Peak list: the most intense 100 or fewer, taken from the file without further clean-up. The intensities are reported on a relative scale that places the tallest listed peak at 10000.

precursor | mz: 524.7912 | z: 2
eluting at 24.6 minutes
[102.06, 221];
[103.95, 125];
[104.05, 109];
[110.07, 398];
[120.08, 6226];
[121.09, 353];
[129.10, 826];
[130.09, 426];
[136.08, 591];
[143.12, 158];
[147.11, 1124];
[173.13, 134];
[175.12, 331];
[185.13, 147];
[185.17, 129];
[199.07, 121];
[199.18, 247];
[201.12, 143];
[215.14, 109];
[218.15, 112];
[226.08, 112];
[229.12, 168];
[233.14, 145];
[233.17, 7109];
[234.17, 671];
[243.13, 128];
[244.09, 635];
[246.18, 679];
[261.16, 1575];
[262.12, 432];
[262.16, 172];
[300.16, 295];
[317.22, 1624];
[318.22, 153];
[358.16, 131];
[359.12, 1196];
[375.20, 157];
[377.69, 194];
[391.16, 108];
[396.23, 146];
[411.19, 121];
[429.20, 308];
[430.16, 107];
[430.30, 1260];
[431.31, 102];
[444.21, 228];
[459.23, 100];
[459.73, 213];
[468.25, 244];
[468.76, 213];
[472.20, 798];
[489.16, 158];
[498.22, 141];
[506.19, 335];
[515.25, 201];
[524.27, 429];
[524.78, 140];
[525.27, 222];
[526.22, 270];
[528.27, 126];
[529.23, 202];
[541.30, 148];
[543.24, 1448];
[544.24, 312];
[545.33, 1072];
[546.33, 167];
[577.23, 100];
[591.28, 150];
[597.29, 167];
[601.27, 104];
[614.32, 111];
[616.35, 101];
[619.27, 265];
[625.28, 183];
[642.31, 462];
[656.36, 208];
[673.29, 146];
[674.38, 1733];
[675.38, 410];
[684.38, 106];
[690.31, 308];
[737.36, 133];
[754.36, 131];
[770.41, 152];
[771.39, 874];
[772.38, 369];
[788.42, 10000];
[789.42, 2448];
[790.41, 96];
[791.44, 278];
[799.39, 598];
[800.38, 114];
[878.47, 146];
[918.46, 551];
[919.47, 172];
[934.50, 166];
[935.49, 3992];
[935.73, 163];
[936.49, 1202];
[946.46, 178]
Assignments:
147.11 y1
246.18 y2
317.22 y3
430.30 y4
545.33 y5
674.38 y6
788.42 y7
935.49 y8
468.25 y8++
261.16 b2
375.20 b3
619.27 b5
129.10 y1-H2O
130.09 y1-NH3
656.36 y6-H2O
770.41 y7-H2O
771.39 y7-NH3
918.46 y8-NH3
459.73 y8-NH3++
601.27 b5-H2O
233.17 a2
591.28 a5
185.13 internal IA
201.12 internal DI-CO
226.08 internal NE-H2O
229.12 internal DI
244.09 internal NE
262.12 internal FN
300.16 internal DIA
358.16 internal EDI
359.12 internal NED
391.16 internal FNE
429.20 internal EDIA
472.20 internal NEDI
506.19 internal FNED
102.06 immonium E
120.08 immonium F
121.09 immonium F M+1
234.17 a2 M+1
318.22 y3 M+1
431.31 y4 M+1
546.33 y5 M+1
675.38 y6 M+1
789.42 y7 M+1
919.47 y8-NH3 M+1
936.49 y8 M+1
Proposed peptide: LFNEDIAVK 0.99
Mods: none
Elemental formula: C48H77N11O15
Bonds covered: 8 of 8
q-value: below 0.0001
Protein's organism: Nitratidesulfovibrio vulgaris
Neutral mass: 1047.568 Da

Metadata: Organisms in this study: Nitratidesulfovibrio vulgaris str. Hildenborough and Methanococcus maripaludis S2. Sample details: material: whole cells; medium: CCMA medium, anaerobic, 37 °C; time: stationary phase. Digestion protease: trypsin. Data were collected with HCD fragmentation on Orbitrap Exploris 480.